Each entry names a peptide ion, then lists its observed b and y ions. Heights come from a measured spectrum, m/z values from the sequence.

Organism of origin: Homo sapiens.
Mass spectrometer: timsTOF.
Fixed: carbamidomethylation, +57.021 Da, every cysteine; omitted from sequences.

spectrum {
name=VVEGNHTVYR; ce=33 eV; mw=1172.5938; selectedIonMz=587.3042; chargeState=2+
#m/z  Abundance  annotation
199.144  190  b2
328.187  166  b3
338.182  215  y2
385.208  185  b4
437.251  823  y3
499.251  145  b5
538.298  473  y4
636.310  68  b6
675.357  540  y5
737.358  103  b7
789.400  377  y6
836.426  138  b8
846.422  367  y7
975.464  999  y8
1074.533  234  y9
}

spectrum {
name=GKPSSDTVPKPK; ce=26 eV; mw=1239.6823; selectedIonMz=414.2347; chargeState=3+
#m/z  Abundance  annotation
244.166  170  y2
372.261  264  y3
469.313  999  y4
528.290  176  y10++
568.382  424  y5
572.267  452  b6
669.429  195  y6
673.315  254  b7
784.456  166  y7
871.488  220  y8
958.520  261  y9
}

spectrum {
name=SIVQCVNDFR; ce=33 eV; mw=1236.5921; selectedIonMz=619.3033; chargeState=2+
#m/z  Abundance  annotation
201.123  430  b2
300.192  389  b3
322.187  708  y2
428.250  999  b4
437.214  624  y3
551.257  437  y4
650.326  458  y5
687.349  638  b6
810.356  368  y6
938.415  964  y7
1037.483  708  y8
}

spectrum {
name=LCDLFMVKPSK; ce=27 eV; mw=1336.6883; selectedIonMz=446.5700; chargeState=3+
#m/z  Abundance  annotation
389.149  833  b3
459.293  433  y4
689.401  966  y6
836.470  999  y7
949.554  877  y8
1064.581  833  y9
}

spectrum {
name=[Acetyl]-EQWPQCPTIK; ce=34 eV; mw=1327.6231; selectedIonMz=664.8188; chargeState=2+
#m/z  Abundance  annotation
260.197  285  y2
300.119  680  b2
458.297  345  y4
486.198  271  b3
583.251  295  b4
618.328  339  y5
711.310  181  b5
746.387  255  y6
843.439  999  y7
1029.519  205  y8
}

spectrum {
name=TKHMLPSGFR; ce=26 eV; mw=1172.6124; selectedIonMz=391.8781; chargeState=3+
#m/z  Abundance  annotation
367.209  754  b3
379.209  408  y3
466.241  924  y4
498.249  265  b4
563.294  999  y5
611.333  591  b5
676.378  523  y6
}

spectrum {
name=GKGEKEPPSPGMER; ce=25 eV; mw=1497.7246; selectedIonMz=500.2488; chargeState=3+
#m/z  Abundance  annotation
295.142  480  y5++
363.693  559  b7++
372.188  624  b4
412.219  639  b8++
435.202  504  y3
435.711  689  y8++
455.735  575  b9++
492.223  155  y4
504.261  999  b10++
589.276  295  y5
629.325  220  b6
657.311  290  y12++
676.308  375  y6
773.361  335  y7
870.414  275  y8
910.463  230  b9
}

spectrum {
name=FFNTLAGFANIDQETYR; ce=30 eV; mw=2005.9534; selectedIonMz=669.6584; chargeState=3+
#m/z  Abundance  annotation
338.182  203  y2
409.187  288  b3
439.230  190  y3
568.273  999  y4
694.356  178  b6
696.331  326  y5
751.377  237  b7
811.358  178  y6
898.446  254  b8
924.442  398  y7
930.450  131  y16++
969.483  300  b9
1038.485  237  y8
1083.526  288  b10
}

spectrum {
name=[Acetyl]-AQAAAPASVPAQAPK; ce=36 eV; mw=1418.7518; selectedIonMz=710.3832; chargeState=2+
#m/z  Abundance  annotation
242.114  920  b2
313.151  999  b3
315.203  400  y3
384.188  500  b4
443.261  381  y4
455.225  435  b5
611.351  460  y6
710.347  594  b8
710.420  638  y7
797.452  218  y8
868.489  178  y9
965.541  880  y10
1036.579  213  y11
1107.616  193  y12
1176.601  218  b13
1178.653  257  y13
}

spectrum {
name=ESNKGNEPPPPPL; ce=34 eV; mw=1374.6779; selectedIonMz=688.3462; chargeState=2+
#m/z  Abundance  annotation
423.260  759  y4
516.241  653  b5
520.313  999  y5
617.366  403  y6
630.284  903  b6
746.408  615  y7
759.327  922  b7
}